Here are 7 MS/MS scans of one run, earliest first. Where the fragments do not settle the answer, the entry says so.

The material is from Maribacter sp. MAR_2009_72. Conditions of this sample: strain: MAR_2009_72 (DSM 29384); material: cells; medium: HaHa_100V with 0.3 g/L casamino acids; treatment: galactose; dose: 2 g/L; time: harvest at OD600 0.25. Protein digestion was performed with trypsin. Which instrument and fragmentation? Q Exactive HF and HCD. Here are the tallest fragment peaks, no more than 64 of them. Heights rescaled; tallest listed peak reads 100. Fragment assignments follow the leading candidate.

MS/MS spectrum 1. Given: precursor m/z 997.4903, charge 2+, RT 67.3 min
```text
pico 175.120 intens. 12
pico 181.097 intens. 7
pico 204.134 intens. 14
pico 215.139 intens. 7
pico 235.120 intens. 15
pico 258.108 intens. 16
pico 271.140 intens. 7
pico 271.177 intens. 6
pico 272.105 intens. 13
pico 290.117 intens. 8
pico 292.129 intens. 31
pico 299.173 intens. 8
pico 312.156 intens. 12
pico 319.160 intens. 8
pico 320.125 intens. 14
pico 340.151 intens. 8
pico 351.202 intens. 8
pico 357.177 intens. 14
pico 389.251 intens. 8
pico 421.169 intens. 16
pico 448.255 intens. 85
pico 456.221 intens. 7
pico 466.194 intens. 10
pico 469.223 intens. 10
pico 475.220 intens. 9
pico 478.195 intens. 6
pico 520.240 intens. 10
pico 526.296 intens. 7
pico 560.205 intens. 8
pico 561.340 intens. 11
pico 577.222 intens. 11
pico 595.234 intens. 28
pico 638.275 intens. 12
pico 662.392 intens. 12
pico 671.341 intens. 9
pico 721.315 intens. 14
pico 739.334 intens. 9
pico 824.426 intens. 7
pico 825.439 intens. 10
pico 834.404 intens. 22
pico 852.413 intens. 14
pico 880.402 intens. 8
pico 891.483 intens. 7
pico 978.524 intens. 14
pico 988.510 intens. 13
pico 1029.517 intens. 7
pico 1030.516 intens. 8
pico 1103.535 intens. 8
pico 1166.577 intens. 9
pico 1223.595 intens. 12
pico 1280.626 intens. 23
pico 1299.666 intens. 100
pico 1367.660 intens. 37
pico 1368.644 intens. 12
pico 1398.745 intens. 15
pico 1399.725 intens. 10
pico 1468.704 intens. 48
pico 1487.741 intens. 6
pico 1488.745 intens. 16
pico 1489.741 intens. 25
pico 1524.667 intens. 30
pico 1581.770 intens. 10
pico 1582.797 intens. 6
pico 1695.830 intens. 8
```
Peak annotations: 204.134 (y2) | 351.202 (y3) | 448.255 (y4) | 561.340 (y5) | 662.392 (y6) | 825.439 (y7) | 988.510 (y8) | 1103.535 (y9) | 1299.666 (y11) | 1398.745 (y12) | 466.194 (b4) | 595.234 (b5) | 320.125 (b3-18) | 577.222 (b5-18) | 312.156 (internal-PVD) | 357.177 (internal-QEV) | 421.169 (internal-YQE) | 475.220 (internal-PVDY) | 520.240 (internal-YQEV) | 739.334 (internal-PVDYYT)
Assignment: SSYQEVPVDYYTLPFGK picked at isotope +1
Estimated probability: 0.99

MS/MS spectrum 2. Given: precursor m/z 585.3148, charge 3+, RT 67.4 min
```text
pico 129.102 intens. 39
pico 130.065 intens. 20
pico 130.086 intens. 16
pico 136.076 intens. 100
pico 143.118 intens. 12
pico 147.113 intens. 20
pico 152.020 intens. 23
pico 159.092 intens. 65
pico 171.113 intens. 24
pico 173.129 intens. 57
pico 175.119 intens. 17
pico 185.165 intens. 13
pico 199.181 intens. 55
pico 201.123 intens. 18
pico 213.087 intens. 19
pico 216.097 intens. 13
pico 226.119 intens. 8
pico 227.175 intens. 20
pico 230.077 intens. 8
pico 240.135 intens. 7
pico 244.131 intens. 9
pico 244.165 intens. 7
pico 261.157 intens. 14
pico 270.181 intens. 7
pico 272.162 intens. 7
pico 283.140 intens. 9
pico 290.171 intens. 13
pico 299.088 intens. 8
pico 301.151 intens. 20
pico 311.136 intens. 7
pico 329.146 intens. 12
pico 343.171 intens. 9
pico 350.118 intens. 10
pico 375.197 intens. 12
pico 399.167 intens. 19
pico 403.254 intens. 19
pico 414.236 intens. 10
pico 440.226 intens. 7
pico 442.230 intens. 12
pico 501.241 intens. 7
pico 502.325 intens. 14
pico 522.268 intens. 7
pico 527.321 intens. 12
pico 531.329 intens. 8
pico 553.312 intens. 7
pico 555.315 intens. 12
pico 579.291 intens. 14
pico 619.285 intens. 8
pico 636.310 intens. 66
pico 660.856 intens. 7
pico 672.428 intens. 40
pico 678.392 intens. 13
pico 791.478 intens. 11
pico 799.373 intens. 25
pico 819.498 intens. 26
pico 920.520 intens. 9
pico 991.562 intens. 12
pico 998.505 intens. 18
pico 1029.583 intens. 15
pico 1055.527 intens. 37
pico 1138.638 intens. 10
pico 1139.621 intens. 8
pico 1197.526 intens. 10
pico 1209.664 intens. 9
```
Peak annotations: 175.119 (y1) | 531.329 (y4) | 678.392 (y5) | 791.478 (y6) | 920.520 (y7) | 991.562 (y8) | 1209.664 (y10) | 201.123 (b2) | 660.856 (y11-17(2+)) | 173.129 (a2)
Assignment: SLSQQAFAELFDLKR picked at isotope +1
Estimated probability: 0.90

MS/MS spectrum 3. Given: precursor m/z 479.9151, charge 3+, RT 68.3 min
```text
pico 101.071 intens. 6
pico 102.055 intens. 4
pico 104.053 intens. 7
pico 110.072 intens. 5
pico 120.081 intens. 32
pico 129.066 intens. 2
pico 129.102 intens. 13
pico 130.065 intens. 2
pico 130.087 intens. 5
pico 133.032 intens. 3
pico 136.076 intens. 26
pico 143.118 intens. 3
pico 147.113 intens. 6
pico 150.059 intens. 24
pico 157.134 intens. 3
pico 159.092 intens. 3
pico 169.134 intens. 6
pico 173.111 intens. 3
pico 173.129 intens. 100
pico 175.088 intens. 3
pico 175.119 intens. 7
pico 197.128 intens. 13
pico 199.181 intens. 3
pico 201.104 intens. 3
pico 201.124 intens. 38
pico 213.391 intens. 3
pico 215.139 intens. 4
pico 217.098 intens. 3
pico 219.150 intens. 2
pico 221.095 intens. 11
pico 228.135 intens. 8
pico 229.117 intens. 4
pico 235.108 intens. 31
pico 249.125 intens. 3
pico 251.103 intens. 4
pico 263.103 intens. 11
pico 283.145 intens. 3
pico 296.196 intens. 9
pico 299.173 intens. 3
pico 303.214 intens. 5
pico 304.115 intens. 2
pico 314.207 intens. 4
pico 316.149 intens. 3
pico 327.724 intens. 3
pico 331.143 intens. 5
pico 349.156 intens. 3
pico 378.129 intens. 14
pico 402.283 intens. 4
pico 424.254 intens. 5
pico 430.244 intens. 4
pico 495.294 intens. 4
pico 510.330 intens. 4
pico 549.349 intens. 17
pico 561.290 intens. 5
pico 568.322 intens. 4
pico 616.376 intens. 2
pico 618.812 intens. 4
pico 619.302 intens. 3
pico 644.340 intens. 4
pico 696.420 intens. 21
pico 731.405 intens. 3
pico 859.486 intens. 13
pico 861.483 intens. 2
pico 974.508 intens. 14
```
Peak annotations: 147.113 (y1) | 303.214 (y2) | 402.283 (y3) | 549.349 (y4) | 696.420 (y5) | 859.486 (y6) | 430.244 (y6(2+)) | 974.508 (y7) | 561.290 (y8(2+)) | 618.812 (y9(2+)) | 201.124 (b2) | 316.149 (b3) | 129.102 (y1-18) | 130.087 (y1-17) | 173.129 (a2) | 229.117 (internal-LD) | 235.108 (internal-DF-28) | 263.103 (internal-DF) | 378.129 (internal-DFD) | 120.081 (immonium F) | 136.076 (immonium Y)
Assignment: SLDFDYFFVRK picked at isotope +1
Estimated probability: 0.99

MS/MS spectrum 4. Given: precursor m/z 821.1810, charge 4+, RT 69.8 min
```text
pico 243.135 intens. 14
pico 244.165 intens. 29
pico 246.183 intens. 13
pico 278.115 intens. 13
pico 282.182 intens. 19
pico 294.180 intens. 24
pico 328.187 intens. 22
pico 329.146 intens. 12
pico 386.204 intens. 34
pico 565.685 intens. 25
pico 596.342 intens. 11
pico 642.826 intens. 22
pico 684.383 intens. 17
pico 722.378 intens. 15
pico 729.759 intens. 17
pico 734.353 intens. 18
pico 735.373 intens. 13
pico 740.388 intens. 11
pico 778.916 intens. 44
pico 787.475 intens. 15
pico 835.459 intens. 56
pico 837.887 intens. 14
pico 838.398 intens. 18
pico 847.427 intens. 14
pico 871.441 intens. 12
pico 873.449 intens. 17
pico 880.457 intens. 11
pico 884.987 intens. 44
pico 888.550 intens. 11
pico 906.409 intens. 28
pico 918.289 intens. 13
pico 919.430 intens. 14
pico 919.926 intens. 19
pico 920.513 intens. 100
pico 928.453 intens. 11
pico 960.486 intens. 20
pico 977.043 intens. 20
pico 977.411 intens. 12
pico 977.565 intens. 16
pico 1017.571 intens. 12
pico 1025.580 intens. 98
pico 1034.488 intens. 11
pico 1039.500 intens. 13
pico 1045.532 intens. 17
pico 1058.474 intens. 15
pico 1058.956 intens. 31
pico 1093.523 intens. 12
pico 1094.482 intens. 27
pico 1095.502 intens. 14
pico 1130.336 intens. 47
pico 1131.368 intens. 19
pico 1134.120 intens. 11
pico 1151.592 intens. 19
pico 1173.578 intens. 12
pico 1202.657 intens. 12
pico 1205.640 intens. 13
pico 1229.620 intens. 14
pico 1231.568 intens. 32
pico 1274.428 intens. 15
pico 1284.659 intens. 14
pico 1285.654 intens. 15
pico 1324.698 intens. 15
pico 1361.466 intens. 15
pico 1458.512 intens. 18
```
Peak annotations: 294.180 (y2) | 734.353 (y5) | 847.427 (y6) | 778.916 (y12(2+)) | 835.459 (y13(2+)) | 884.987 (y14(2+)) | 920.513 (y15(2+)) | 977.043 (y16(2+)) | 1025.580 (y17(2+)) | 1205.640 (y21(2+)) | 386.204 (b4) | 596.342 (b6) | 740.388 (b8) | 871.441 (b9) | 928.453 (b10) | 1231.568 (b13) | 1045.532 (b29(3+)) | 1324.698 (y10-17) | 722.378 (b8-18) | 278.115 (internal-YN) | 282.182 (internal-PIA)
Assignment: AGKEPIGSMGSDTPIAVLSQRPQLIYNYFK picked at isotope +1
Estimated probability: 0.99

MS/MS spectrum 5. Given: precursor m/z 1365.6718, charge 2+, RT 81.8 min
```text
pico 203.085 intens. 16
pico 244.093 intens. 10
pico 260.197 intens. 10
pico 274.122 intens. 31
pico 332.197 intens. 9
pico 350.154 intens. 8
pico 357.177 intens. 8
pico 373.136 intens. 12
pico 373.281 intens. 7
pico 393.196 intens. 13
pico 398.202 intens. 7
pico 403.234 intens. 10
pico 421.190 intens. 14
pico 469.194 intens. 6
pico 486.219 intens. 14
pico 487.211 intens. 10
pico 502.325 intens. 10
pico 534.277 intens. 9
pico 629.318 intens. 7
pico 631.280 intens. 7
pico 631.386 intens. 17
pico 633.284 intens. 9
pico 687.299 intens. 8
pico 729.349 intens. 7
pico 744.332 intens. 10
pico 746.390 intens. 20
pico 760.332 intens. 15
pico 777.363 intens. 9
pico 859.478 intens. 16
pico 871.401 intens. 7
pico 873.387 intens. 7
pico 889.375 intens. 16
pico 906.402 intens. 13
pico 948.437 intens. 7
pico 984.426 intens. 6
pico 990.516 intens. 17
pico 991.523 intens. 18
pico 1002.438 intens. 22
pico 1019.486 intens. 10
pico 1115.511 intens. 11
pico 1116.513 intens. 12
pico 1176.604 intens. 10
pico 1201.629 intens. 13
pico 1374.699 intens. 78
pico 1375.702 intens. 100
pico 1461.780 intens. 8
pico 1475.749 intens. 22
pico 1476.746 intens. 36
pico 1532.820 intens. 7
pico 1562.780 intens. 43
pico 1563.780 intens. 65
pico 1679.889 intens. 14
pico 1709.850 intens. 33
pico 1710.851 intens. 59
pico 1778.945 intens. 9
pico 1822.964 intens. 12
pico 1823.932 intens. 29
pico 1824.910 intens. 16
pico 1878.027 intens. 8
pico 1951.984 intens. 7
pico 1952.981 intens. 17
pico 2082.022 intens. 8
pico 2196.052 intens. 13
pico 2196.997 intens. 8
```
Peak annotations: 260.197 (y2) | 373.281 (y3) | 502.325 (y4) | 746.390 (y6) | 859.478 (y7) | 990.516 (y8) | 1176.604 (y9) | 1374.699 (y11) | 1475.749 (y12) | 1562.780 (y13) | 1709.850 (y14) | 1951.984 (y16) | 203.085 (b2) | 274.122 (b3) | 421.190 (b4) | 534.277 (b5) | 777.363 (b7) | 906.402 (b8) | 1019.486 (b9) | 760.332 (b7-17) | 889.375 (b8-17) | 393.196 (a4) | 332.197 (internal-AFL) | 350.154 (internal-MAF) | 357.177 (internal-LNE) | 373.136 (internal-NEE) | 486.219 (internal-LNEE) | 991.523 (y8 M+1) | 1375.702 (y11 M+1) | 1476.746 (y12 M+1) | 1563.780 (y13 M+1) | 1710.851 (y14 M+1) | 1952.981 (y16 M+1)
Assignment: AMAFLNEELFSTPTWMLDEEILK picked at isotope +2
Estimated probability: 0.99

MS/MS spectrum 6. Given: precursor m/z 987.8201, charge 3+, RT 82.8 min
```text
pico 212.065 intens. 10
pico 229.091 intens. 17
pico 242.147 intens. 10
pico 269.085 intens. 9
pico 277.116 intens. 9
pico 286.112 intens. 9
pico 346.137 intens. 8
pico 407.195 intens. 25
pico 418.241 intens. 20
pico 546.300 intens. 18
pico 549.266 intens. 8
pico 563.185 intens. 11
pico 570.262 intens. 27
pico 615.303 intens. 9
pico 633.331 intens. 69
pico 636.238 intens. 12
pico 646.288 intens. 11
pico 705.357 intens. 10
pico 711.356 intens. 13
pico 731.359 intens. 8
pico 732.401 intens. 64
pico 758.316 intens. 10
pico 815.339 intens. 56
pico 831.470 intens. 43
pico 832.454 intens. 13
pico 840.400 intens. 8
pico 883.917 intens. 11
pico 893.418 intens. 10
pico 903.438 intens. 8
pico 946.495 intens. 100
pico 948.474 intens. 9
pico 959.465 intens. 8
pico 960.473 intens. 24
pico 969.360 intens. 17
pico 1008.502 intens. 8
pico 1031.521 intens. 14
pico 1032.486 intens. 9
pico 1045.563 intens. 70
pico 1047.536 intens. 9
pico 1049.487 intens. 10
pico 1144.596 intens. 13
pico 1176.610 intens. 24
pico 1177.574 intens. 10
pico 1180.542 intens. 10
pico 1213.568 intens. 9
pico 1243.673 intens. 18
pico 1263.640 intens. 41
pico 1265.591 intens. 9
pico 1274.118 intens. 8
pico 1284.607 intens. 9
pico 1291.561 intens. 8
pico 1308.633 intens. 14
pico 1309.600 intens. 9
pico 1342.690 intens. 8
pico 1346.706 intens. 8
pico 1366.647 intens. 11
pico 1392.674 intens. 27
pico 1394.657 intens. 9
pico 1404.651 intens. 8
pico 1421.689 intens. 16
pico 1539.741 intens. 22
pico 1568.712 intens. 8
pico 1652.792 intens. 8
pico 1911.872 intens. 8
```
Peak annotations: 418.241 (y4) | 546.300 (y5) | 633.331 (y6) | 732.401 (y7) | 831.470 (y8) | 946.495 (y9) | 1045.563 (y10) | 1176.610 (y11) | 1263.640 (y12) | 1392.674 (y13) | 1539.741 (y14) | 1274.118 (y24(2+)) | 229.091 (b2) | 286.112 (b3) | 1180.542 (b12) | 1308.633 (b13) | 1421.689 (b14) | 711.356 (b14(2+)) | 212.065 (b2-17) | 269.085 (b3-17) | 1031.521 (b11-18) | 1032.486 (b11-17) | 1291.561 (b13-17) | 646.288 (b13-17(2+)) | 1404.651 (b14-17) | 840.400 (b16-18(2+)) | 883.917 (b17-18(2+)) | 277.116 (internal-FE)
Assignment: NNGQASGAVHIMQLFESMVDVVSQGSVR picked at isotope +1
Estimated probability: 0.99

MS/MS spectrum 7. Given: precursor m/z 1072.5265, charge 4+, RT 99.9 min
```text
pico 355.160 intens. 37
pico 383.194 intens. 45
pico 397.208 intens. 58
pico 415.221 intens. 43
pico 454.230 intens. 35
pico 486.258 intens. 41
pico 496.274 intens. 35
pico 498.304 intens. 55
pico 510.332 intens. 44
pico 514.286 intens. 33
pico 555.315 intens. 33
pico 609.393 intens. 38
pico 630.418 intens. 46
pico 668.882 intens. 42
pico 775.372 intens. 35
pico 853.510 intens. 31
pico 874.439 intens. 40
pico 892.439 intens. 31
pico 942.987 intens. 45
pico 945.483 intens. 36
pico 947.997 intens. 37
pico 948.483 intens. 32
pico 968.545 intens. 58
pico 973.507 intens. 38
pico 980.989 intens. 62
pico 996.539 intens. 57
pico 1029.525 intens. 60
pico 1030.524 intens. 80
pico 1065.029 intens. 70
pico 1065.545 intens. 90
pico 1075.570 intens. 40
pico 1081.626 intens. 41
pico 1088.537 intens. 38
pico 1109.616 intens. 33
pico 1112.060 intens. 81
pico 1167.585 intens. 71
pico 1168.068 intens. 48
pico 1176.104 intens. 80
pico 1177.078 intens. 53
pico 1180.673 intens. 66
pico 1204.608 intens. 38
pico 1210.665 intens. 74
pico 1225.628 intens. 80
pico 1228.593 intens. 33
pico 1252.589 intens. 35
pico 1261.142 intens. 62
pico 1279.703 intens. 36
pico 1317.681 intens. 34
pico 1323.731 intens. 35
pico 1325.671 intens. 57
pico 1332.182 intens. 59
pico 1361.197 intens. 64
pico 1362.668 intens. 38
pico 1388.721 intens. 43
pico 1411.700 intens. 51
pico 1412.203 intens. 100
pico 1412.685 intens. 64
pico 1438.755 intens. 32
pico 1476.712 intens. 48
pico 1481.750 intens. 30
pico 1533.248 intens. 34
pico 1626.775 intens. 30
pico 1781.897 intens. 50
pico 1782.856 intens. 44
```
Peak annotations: 630.418 (y5) | 1075.570 (y9) | 1204.608 (y10) | 1317.681 (y11) | 945.483 (y16(2+)) | 980.989 (y17(2+)) | 1030.524 (y18(2+)) | 1112.060 (y19(2+)) | 1176.104 (y20(2+)) | 1225.628 (y21(2+)) | 1261.142 (y22(2+)) | 1325.671 (y23(2+)) | 1361.197 (y24(2+)) | 1411.700 (y25(2+)) | 1533.248 (y27(2+)) | 415.221 (b4) | 514.286 (b5) | 486.258 (y8-17(2+)) | 1167.585 (y20-17(2+)) | 397.208 (b4-18) | 496.274 (b5-18) | 1412.203 (y25(2+) M+1)
Assignment: VDLSVAFTSNWNETAEAVQYVAASNHYLESWGDIEIKK picked at isotope +2
Estimated probability: 0.80